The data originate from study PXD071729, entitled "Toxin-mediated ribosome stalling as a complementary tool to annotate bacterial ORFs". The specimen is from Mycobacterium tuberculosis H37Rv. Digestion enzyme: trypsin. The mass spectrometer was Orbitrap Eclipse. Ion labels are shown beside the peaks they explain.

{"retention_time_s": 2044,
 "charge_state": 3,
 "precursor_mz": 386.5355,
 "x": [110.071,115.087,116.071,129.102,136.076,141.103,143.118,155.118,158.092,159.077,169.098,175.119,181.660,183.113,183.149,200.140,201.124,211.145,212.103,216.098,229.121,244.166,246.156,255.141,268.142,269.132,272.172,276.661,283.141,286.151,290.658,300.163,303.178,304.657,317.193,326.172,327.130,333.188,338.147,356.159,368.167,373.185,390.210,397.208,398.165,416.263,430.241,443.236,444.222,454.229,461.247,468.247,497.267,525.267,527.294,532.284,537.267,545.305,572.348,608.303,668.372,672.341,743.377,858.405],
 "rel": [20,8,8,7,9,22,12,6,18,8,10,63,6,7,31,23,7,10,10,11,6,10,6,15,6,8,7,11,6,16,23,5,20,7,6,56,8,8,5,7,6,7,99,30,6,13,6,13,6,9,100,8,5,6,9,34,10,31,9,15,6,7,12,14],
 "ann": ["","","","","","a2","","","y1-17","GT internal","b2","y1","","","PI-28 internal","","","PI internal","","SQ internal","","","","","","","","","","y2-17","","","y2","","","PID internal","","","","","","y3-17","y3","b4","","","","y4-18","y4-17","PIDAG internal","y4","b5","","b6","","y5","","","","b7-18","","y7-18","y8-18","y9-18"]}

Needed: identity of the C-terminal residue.
R (arginine).

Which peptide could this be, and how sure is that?
APIDAGTAASQR (99%)

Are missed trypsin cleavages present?
None.

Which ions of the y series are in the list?
y1, y2, y3, y4 and y5.